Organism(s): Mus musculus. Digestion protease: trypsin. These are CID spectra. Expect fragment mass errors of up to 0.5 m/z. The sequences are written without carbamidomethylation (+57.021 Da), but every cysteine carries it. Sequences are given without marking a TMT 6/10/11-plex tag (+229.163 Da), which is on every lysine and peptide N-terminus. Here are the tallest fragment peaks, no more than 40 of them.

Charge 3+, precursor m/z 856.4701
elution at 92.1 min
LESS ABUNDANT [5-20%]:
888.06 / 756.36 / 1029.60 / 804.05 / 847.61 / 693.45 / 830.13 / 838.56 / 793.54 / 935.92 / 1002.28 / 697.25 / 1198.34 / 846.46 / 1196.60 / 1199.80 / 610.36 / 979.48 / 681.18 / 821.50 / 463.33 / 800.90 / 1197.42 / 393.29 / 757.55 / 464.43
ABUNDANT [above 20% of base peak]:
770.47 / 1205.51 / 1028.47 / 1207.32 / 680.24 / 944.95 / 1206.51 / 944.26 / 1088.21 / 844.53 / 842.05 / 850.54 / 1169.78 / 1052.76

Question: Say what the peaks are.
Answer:
ion	m/z
b1	393.29
y2	463.33
y3	610.36
b4	680.24
b4 M+1	681.18
y8(2+)	693.45
y4	697.25
b10(2+)	770.47
b5	793.54
y10(2+)	800.90
y5 or y11(2+)	844.53
p-H2O(3+)	850.54
y12(2+)	888.06
y13(2+)	944.95
b14(2+)	979.48
y14(2+)	1002.28
y7	1028.47
y7 M+1	1029.60
y15(2+)	1052.76

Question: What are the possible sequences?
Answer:
* YATDISSSQKPSFSFSK - high

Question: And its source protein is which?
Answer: Adenomatous polyposis coli protein (Apc, Q61315), residues 1182 to 1198.

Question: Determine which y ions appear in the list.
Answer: y2, y3, y4, y7, y8, y10, y12, y13, y14 and y15.